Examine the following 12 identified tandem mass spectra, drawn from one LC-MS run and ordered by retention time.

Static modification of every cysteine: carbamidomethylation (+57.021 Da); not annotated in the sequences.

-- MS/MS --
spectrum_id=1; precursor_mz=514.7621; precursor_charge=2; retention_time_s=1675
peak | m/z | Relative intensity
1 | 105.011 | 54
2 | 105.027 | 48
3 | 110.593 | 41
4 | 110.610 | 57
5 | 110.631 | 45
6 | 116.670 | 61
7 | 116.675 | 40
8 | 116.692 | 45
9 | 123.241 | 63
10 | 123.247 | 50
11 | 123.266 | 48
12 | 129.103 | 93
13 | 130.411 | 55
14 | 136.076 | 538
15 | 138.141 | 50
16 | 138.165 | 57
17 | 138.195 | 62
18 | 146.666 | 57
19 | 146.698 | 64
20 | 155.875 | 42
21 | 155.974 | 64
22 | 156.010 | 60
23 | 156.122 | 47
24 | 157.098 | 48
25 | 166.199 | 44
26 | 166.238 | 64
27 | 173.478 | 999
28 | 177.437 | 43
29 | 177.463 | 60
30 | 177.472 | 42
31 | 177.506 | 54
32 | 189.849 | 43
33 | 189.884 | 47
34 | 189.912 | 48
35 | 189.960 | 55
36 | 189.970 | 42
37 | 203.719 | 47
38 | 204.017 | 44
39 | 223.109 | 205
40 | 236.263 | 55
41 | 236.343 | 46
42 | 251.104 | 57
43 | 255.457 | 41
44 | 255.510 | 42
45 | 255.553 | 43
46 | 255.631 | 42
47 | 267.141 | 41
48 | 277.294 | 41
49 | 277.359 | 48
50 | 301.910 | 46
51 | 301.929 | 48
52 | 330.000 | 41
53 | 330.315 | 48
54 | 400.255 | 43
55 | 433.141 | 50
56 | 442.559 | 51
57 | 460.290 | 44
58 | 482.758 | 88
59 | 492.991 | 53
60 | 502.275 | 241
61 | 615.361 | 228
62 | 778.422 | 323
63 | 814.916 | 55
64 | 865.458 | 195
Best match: YSYIQQAR
Posterior probability: 99%
Modifications: none
Molecular formula: C46H69N13O14
Source protein: Uncharacterized protein (DVU_1683, Q72BF3)
Location: 459-466
Taxon: Nitratidesulfovibrio vulgaris
Peak annotations:
imm(Y): 136.076
a2: 223.109
b2: 251.104
y4: 502.275
y5: 615.361
y6: 778.422
y7: 865.458

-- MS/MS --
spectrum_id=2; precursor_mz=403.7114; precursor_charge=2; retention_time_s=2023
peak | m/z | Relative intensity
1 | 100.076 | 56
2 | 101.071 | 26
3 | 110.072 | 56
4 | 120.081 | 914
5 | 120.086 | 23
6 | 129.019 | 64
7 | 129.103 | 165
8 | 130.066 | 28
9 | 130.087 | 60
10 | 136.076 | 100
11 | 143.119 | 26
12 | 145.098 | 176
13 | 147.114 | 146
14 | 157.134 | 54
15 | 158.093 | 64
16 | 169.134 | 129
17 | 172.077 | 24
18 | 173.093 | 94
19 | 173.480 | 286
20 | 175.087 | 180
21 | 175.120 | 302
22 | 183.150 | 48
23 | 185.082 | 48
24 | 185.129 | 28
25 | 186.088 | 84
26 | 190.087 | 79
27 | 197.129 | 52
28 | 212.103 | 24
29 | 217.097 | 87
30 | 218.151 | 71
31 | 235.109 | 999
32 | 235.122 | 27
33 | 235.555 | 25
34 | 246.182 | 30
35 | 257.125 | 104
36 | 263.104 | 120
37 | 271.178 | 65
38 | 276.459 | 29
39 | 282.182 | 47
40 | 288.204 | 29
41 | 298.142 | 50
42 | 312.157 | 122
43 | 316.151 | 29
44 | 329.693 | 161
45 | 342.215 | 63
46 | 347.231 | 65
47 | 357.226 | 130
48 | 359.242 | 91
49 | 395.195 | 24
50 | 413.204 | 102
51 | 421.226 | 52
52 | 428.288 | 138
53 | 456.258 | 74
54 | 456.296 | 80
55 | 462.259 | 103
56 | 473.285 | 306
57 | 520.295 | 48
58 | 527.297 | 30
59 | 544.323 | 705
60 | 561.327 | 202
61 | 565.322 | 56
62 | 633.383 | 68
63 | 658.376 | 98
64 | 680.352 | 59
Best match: DFANAIR
Posterior probability: 99%
Modifications: none
Molecular formula: C35H55N11O11
Source protein: Transketolase (tkt, Q728S3)
Location: 6-12
Taxon: Nitratidesulfovibrio vulgaris
Peak annotations:
imm(F): 120.081
int AI-CO: 157.134
y1-NH3: 158.093
y1: 175.120
int AI: 185.129
int AN: 186.088
a2: 235.109
int ANA: 257.125
b2: 263.104
y2-NH3: 271.178
y2: 288.204
y3-NH3: 342.215
y3: 359.242
y4-NH3: 456.258
y4: 473.285
y5-NH3: 527.297
y5: 544.323

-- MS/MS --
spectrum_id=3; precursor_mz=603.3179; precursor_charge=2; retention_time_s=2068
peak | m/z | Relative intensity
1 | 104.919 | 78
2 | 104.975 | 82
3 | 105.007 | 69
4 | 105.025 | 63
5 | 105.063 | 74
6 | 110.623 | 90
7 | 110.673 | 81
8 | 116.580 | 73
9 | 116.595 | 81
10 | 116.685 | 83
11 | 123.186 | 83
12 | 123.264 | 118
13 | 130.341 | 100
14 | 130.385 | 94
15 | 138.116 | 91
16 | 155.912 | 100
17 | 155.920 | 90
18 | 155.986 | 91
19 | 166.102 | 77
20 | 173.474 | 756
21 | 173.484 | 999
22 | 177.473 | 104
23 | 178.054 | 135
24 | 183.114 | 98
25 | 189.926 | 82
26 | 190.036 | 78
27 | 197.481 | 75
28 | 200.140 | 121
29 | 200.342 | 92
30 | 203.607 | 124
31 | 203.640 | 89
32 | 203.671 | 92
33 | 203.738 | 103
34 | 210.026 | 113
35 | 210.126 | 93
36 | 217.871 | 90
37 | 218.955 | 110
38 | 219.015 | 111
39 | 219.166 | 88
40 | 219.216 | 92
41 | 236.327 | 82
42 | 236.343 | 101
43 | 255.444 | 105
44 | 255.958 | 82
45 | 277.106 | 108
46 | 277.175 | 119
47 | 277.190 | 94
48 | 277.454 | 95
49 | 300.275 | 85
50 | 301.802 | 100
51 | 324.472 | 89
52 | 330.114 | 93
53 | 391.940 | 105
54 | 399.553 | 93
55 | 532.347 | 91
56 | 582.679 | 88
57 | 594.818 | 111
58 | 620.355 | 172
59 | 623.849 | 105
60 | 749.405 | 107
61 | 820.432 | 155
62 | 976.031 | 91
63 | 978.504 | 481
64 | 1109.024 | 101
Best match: QVSAAEVQFAR
Posterior probability: 90%
Modifications: none
Molecular formula: C52H84N16O17
Source protein: Uncharacterized protein (DVU_2464, Q728Y8)
Location: 328-338
Taxon: Nitratidesulfovibrio vulgaris
Peak annotations:
a2: 200.140
b2-H2O: 210.126
y5: 620.355
y6: 749.405
y7: 820.432
y9: 978.504

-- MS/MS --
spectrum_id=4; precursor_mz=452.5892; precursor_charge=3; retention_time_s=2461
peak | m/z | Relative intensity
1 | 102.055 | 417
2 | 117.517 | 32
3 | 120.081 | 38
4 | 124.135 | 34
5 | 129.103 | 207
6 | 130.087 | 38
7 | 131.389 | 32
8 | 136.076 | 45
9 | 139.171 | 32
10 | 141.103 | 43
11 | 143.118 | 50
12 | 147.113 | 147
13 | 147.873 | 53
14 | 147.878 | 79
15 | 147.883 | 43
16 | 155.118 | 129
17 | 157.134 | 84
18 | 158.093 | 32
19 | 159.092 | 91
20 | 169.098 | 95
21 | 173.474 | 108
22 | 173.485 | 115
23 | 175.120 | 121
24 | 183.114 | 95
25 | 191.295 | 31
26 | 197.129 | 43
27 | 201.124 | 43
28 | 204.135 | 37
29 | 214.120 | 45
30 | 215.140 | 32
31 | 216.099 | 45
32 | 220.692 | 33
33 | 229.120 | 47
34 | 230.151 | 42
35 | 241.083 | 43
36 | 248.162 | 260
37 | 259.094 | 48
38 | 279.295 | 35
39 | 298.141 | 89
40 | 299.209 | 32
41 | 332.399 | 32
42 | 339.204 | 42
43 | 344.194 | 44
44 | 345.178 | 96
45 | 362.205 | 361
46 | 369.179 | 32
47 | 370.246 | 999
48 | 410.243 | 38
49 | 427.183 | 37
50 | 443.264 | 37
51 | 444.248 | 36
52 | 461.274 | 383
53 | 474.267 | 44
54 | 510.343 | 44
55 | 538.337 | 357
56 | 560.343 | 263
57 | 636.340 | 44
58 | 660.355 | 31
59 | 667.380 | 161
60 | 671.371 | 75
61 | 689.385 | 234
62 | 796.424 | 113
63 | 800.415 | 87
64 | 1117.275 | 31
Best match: KAVAPAEEVVNTK
Posterior probability: 99%
Modifications: none
Molecular formula: C59H102N16O20
Source protein: RNA polymerase sigma factor SigA (rpoD, Q72B50)
Location: 504-516
Taxon: Nitratidesulfovibrio vulgaris
Peak annotations:
imm(E): 102.055
y1-H2O: 129.103
y1-NH3: 130.087
b3-H2O++: 141.103
y1: 147.113
int AP: 169.098
b2-NH3: 183.114
int EV-CO: 201.124
int VN: 214.120
int NT: 216.099
int EV: 229.120
y2-H2O: 230.151
int EE-H2O: 241.083
y2: 248.162
int EE: 259.094
int PAE: 298.141
b3: 299.209
int AVAP: 339.204
y3-H2O: 344.194
y3-NH3: 345.178
y3: 362.205
int APAE: 369.179
b4: 370.246
int PAEE: 427.183
y4-H2O: 443.264
y4-NH3: 444.248
y4: 461.274
a6: 510.343
b6: 538.337
y5: 560.343
b7: 667.380
y6-H2O: 671.371
y6: 689.385
b8: 796.424
y7-H2O: 800.415

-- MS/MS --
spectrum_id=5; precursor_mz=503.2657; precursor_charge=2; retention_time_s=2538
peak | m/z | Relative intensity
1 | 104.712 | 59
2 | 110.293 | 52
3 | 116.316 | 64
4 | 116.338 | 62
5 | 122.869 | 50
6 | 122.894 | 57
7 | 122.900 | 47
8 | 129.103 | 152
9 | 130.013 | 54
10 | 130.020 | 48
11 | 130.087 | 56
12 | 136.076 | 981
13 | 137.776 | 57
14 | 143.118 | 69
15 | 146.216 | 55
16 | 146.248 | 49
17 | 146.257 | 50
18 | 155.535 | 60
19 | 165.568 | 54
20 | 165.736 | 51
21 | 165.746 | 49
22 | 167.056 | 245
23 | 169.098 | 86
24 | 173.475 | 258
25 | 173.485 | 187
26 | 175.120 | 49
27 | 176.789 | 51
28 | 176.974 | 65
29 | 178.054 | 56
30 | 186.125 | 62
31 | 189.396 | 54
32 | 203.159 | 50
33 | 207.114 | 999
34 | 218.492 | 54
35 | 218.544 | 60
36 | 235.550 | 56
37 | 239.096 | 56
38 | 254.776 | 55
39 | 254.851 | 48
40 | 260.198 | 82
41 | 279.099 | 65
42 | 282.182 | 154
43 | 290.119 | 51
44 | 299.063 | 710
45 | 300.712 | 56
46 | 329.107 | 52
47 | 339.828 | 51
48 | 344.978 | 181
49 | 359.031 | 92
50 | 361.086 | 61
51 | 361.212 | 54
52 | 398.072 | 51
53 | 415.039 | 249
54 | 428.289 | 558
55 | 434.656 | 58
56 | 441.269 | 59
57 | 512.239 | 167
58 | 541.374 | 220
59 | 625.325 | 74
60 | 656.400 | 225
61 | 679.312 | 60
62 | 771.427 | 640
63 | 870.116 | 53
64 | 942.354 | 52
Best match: AYDDLPAIK
Posterior probability: 99%
Modifications: none
Molecular formula: C46H72N10O15
Source protein: ATPase, histidine kinase-, DNA gyrase B-, and HSP90-like domain protein (DVU_1747, Q72B89)
Location: 566-574
Taxon: Nitratidesulfovibrio vulgaris
Peak annotations:
y1-H2O: 129.103
y1-NH3: 130.087
imm(Y): 136.076
int PA: 169.098
a2: 207.114
y2: 260.198
int YD: 279.099
int LPA: 282.182
y4: 428.289
y5: 541.374
y6: 656.400
y7: 771.427

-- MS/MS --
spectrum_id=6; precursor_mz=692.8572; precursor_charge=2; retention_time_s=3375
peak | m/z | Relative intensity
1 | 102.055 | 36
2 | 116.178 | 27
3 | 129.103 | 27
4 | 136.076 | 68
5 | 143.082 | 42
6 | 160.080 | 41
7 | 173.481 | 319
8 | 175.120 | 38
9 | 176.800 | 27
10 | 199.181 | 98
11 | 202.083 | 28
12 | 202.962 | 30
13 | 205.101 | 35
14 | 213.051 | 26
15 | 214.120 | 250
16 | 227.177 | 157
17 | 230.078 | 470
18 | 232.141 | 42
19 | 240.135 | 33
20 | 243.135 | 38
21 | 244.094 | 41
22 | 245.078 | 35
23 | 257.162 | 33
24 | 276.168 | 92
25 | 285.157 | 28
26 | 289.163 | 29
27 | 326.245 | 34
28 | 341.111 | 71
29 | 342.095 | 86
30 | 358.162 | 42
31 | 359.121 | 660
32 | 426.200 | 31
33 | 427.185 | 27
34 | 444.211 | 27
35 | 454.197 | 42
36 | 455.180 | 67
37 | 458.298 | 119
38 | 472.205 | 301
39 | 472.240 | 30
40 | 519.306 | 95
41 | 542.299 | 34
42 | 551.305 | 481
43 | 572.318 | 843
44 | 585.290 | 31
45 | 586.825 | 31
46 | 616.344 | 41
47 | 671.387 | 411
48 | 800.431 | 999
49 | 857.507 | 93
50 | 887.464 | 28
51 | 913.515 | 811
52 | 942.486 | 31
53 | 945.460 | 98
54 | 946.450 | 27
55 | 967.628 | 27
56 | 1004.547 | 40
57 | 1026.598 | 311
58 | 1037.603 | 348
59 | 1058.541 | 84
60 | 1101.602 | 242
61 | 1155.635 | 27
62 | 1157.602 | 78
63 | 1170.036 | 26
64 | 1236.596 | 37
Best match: NDELIEVPSVGGR
Posterior probability: 99%
Modifications: none
Molecular formula: C58H97N17O22
Source protein: Cell division protein FtsA (ftsA, Q728V2)
Location: 267-279
Taxon: Nitratidesulfovibrio vulgaris
Peak annotations:
imm(E): 102.055
y1: 175.120
int LI-CO: 199.181
a2: 202.083
b2-NH3: 213.051
int LI: 227.177
b2: 230.078
y2: 232.141
int EL: 243.135
int DE: 245.078
y3: 289.163
b3-H2O: 341.111
b3-NH3: 342.095
int DEL: 358.162
b3: 359.121
a4: 444.211
b4-H2O: 454.197
b4-NH3: 455.180
b4: 472.205
y6: 572.318
b5: 585.290
y7: 671.387
y8: 800.431
y9: 913.515
y10: 1026.598
y11: 1155.635
Probable second peptide in the scan: AAAAPM[Oxidation]EEVIVLR (2+, m/z 693.38): b2 143.082, b3 214.120, b4 285.157, y7 857.507, y8 1004.547, y9 1101.602

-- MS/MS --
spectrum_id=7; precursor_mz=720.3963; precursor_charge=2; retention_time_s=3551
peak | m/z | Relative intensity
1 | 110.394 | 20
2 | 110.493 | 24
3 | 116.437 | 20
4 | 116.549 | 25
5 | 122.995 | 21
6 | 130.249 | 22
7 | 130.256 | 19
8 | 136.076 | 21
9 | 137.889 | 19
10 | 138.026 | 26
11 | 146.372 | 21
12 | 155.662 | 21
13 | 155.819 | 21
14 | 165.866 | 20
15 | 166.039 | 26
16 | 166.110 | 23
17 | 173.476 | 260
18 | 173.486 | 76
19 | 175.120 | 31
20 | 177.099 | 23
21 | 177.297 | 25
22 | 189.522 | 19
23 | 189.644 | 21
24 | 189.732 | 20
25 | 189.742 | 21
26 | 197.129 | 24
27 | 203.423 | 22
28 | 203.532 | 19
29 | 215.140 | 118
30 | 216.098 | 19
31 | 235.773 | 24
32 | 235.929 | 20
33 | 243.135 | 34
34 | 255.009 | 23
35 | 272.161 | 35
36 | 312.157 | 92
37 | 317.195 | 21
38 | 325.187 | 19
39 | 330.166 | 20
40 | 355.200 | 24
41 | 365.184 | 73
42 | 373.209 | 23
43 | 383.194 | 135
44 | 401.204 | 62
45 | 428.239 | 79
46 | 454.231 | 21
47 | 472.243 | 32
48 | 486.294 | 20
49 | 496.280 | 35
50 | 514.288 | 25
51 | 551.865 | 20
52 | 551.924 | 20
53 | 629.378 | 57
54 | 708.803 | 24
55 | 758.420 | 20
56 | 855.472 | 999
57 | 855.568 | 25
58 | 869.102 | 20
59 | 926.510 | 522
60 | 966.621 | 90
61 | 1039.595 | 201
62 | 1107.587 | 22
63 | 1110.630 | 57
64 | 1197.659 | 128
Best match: ELSALAPEQALAAR
Posterior probability: 99%
Modifications: none
Molecular formula: C62H106N18O21
Source protein: TPR/GGDEF domain protein (DVU_2763, Q727U1)
Location: 287-300
Taxon: Nitratidesulfovibrio vulgaris
Peak annotations:
y1: 175.120
a2: 215.140
b2: 243.135
int LSA: 272.161
b3-H2O: 312.157
y3: 317.195
b3: 330.166
a4: 373.209
b4-H2O: 383.194
b4: 401.204
y8++: 428.239
a5: 486.294
b5-H2O: 496.280
b5: 514.288
y6: 629.378
y7: 758.420
y8: 855.472
y9: 926.510
y10: 1039.595
y11: 1110.630
y12: 1197.659

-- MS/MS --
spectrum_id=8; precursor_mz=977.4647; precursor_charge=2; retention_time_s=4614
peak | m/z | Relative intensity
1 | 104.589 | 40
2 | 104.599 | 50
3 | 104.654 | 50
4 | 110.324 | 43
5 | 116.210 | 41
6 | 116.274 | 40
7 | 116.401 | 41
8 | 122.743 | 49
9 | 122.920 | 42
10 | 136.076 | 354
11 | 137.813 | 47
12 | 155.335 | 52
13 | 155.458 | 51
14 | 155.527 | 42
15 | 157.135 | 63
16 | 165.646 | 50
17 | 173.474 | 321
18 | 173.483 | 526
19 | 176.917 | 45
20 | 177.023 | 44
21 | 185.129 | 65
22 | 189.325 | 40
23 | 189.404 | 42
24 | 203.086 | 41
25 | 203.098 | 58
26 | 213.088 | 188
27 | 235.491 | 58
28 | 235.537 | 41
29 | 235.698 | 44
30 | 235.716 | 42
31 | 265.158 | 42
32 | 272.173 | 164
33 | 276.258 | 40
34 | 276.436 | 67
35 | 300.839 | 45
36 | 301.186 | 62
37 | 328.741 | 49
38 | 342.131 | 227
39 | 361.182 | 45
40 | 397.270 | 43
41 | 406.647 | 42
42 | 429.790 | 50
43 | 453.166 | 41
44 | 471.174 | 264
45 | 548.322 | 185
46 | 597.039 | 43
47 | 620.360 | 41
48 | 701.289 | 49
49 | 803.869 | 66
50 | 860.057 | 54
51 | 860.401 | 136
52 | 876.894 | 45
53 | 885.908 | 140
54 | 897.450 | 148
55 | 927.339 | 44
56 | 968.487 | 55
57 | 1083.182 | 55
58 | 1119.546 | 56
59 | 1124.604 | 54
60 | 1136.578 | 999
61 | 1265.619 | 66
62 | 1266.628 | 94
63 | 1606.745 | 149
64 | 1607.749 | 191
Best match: ALYPDEEPAAAYDYLPR
Posterior probability: 99%
Modifications: none
Molecular formula: C90H128N20O29
Source protein: Formate dehydrogenase, alpha subunit, selenocysteine-containing (fdnG-1, Q72EJ1)
Location: 505-521
Taxon: Nitratidesulfovibrio vulgaris
Peak annotations:
imm(Y): 136.076
a2: 157.135
b2: 185.129
y2: 272.173
int PDE: 342.131
int PDEE: 471.174
y4: 548.322
y14++: 803.869
y15-NH3++: 876.894
y7: 897.450
y8: 968.487
y10-NH3: 1119.546
y10: 1136.578
y11: 1265.619
y11 isotope: 1266.628
y14: 1606.745
y14 isotope: 1607.749

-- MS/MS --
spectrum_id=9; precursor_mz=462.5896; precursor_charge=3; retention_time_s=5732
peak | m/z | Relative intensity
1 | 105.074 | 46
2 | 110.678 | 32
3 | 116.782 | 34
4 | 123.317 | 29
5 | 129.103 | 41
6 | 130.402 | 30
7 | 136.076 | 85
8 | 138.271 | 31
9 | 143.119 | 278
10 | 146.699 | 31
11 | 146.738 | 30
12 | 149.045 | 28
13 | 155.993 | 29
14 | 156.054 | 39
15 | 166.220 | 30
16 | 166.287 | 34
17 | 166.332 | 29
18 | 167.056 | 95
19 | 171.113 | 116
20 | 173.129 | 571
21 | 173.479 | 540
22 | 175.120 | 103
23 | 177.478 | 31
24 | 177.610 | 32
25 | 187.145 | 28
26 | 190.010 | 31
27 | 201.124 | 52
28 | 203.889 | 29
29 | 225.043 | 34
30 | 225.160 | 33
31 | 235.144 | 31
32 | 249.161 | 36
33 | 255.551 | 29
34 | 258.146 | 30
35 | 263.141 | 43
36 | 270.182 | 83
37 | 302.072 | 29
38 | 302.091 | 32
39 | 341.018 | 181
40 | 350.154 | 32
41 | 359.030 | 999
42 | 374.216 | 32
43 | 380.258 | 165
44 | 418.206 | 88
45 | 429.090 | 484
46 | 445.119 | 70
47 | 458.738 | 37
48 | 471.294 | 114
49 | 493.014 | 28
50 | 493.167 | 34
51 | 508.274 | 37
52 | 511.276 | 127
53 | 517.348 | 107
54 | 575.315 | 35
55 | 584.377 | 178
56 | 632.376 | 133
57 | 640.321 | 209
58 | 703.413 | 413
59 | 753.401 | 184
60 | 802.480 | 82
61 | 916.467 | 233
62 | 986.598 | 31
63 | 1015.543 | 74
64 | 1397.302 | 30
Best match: SLGLVYIEHQAR
Posterior probability: 99%
Modifications: none
Molecular formula: C62H100N18O18
Source protein: Formate dehydrogenase, alpha subunit, selenocysteine-containing (fdnG-1, Q72EJ1)
Location: 179-190
Taxon: Nitratidesulfovibrio vulgaris
Peak annotations:
imm(Y): 136.076
a2: 173.129
y1: 175.120
b2: 201.124
b3: 258.146
int GLV: 270.182
y3: 374.216
y7++: 458.738
y8++: 508.274
y4: 511.276
y5: 640.321
y6: 753.401
y7: 916.467
y8: 1015.543
Probable second peptide in the scan: KATVALVADTLRK (3+, m/z 462.62): b5 471.294, y4 517.348, b6 584.377, y5 632.376, y6 703.413, y7 802.480, y9 986.598

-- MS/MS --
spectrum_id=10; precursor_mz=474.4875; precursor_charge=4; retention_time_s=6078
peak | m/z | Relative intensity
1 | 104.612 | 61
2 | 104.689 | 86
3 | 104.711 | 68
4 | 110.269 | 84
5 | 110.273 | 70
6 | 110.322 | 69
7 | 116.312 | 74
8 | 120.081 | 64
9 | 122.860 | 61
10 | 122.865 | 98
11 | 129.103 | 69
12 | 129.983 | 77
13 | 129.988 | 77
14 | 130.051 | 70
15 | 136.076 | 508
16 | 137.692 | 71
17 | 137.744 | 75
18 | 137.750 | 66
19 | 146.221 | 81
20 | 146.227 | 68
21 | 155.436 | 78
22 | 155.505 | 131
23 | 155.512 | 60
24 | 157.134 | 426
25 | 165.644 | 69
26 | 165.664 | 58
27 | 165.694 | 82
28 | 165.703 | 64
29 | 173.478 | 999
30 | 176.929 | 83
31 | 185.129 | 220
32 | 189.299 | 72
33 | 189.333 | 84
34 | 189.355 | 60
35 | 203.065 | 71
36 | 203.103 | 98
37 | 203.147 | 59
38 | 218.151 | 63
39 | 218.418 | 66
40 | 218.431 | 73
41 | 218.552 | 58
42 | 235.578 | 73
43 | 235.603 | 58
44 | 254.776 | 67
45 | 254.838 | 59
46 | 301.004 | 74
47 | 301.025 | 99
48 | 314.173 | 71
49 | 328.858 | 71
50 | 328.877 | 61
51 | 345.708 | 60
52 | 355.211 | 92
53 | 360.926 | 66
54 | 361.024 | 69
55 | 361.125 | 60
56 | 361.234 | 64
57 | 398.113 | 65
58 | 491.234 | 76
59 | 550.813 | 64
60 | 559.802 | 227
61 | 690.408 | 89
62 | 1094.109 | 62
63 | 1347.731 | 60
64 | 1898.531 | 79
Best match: ALEAYDNGELEHVVHAK
Posterior probability: 90%
Modifications: none
Molecular formula: C83H127N23O28
Source protein: Phosphoenolpyruvate synthase (DVU_1833, Q72B07)
Location: 634-650
Taxon: Nitratidesulfovibrio vulgaris
Peak annotations:
y1-H2O: 129.103
imm(Y): 136.076
a2: 157.134
b2: 185.129
y2: 218.151
b3: 314.173
y6++: 345.708
y3: 355.211
y10++: 559.802
y6: 690.408

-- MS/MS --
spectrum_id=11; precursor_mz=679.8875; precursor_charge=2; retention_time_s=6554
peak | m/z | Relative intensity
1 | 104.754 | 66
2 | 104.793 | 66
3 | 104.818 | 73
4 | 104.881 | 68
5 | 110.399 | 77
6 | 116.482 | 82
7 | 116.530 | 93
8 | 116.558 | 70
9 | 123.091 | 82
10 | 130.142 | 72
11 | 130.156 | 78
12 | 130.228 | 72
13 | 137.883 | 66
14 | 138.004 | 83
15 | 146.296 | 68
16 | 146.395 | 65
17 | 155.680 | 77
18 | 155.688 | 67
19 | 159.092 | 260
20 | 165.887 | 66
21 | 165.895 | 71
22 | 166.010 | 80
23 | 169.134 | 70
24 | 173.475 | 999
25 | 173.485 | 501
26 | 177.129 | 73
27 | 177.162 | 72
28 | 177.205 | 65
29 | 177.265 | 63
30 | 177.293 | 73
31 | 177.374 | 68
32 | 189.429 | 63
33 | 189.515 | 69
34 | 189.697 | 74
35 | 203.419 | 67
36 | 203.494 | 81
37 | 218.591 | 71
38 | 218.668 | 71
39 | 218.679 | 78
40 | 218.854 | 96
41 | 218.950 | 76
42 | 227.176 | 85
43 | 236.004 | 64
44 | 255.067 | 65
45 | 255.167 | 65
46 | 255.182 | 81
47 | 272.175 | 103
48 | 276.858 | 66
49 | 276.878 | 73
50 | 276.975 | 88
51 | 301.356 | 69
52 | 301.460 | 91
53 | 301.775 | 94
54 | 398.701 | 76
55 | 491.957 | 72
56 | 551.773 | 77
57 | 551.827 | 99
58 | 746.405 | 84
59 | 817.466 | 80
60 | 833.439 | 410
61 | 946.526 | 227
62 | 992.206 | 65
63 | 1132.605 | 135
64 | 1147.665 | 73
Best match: ILWLSGVGDLASK
Posterior probability: 90%
Modifications: none
Molecular formula: C63H103N15O18
Source protein: Dehydrogenase, putative (DVUA0098, Q72WJ1)
Location: 162-174
Taxon: Nitratidesulfovibrio vulgaris
Peak annotations:
imm(W): 159.092
b2: 227.176
y8: 746.405
y9: 833.439
y10: 946.526
y11: 1132.605

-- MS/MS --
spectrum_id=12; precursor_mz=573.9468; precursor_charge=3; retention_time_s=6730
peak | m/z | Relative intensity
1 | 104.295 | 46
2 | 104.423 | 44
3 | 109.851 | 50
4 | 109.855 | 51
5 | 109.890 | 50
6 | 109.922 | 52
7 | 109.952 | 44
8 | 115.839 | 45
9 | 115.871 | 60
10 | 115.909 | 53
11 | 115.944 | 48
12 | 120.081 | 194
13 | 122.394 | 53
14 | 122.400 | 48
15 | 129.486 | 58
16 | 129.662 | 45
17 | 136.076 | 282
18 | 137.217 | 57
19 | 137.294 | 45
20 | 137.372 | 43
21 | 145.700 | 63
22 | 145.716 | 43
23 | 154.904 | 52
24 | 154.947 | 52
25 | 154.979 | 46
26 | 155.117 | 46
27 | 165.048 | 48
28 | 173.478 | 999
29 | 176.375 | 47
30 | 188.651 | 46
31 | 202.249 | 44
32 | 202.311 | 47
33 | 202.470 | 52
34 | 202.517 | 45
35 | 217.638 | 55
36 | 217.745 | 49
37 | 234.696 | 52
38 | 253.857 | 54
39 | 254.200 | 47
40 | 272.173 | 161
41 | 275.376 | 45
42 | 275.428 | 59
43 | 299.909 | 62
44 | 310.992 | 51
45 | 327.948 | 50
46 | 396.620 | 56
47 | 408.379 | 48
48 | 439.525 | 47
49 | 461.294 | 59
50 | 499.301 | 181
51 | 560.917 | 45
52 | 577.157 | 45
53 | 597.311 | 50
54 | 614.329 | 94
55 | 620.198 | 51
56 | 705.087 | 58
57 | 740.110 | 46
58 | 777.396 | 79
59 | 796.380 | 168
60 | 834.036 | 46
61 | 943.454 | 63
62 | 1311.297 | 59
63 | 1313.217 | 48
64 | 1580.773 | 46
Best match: GMVHVTGGGFYDNIPR
Posterior probability: 90%
Modifications: none
Molecular formula: C76H114N22O22S
Source protein: Phosphoribosylformylglycinamidine cyclo-ligase (purM, Q72C78)
Location: 246-261
Taxon: Nitratidesulfovibrio vulgaris
Peak annotations:
imm(F): 120.081
imm(Y): 136.076
y2: 272.173
y4: 499.301
y5-NH3: 597.311
y5: 614.329
y6: 777.396
b9: 796.380
b10: 943.454

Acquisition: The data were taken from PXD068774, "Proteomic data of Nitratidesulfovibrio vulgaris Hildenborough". Taxon: Nitratidesulfovibrio vulgaris str. Hildenborough. Conditions of this sample: strain: Hildenborough DSM 644; material: whole cell pellet; treatment: no sulfamethoxazole; dose: 0 µM; medium: hydrogen, acetate, sulfate; time: day 31, late stationary phase; extract: tryptic digest of crude extract. Proteolysis was carried out with trypsin. Fragmentation: HCD; instrument: Orbitrap Fusion.